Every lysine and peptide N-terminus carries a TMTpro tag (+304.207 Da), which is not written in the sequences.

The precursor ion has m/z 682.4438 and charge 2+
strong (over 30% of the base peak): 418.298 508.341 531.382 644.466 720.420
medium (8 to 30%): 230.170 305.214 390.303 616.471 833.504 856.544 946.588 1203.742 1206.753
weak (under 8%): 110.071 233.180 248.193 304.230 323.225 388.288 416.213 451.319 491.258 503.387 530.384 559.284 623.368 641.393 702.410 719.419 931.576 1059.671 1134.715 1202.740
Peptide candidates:
- LLIPDGK [99%]
Formula: C51[13C]14H112N10[15N]4O16 | Precursor mass error: -0.1 ppm | Share of listed intensity explained: 87%
Peaks accounted for:
ion	m/z
y4	720.420
b2	531.382
b3	644.466
b1	418.298
y2	508.341
tag ion	305.214
a1	390.303
y5	833.504
a3	616.471
y6	946.588
b5	856.544
y1	451.319
y3	623.368
a2	503.387
y4-H2O	702.410

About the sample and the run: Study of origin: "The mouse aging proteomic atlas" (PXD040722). Sample origin: Mus musculus. Experimental condition: strain: C57BL/6J; genotype: wild type; mixed in run: ages 6, 15, 24 and 30 months. Digestion was done with trypsin. Tandem mass spectra were obtained on Orbitrap Fusion Lumos.